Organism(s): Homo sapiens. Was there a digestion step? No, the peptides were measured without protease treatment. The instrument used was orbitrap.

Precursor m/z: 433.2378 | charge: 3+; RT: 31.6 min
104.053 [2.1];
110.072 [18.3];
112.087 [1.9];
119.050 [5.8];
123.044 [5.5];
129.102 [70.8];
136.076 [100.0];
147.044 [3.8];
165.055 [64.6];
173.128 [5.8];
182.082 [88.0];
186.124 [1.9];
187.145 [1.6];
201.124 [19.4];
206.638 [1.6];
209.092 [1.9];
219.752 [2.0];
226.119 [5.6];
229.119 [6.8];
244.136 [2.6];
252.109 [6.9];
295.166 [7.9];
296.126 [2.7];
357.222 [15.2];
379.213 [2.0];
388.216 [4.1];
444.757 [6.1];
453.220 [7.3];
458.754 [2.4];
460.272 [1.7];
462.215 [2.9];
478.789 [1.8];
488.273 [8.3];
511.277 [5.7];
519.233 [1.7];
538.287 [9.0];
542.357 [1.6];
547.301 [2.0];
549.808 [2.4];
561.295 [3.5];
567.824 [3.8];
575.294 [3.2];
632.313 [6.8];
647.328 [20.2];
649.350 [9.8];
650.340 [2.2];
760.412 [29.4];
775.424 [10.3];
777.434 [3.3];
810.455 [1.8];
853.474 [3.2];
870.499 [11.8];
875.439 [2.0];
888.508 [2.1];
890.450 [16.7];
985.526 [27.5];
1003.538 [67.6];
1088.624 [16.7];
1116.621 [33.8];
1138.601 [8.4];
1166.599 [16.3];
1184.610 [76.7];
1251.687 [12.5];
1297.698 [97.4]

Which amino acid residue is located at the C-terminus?
It is tyrosine (Y).

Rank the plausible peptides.
- LSRMSGKKDLY, probability 99%

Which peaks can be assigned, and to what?
104.053 (immonium M), 112.087 (immonium R-NH3), 136.076 (immonium Y), 173.128 (a2+), 182.082 (y1+), 186.124 (internal GK), 201.124 (b2+), 229.119 (internal DL), 295.166 (y2+), 357.222 (b3+), 444.757 (b8++), 462.215 (internal SRMS), 538.287 (y4+), 547.301 (a5+), 549.808 (b10-H2O++), 575.294 (b5+), 632.313 (b6+), 649.350 (y5-NH3+), 760.412 (b7+), 870.499 (b8-H2O+), 888.508 (b8+), 985.526 (b9-H2O+), 1003.538 (b9+), 1088.624 (a10+), 1116.621 (b10+), 1166.599 (y10-H2O+), 1184.610 (y10+), 1297.698 (precursor+)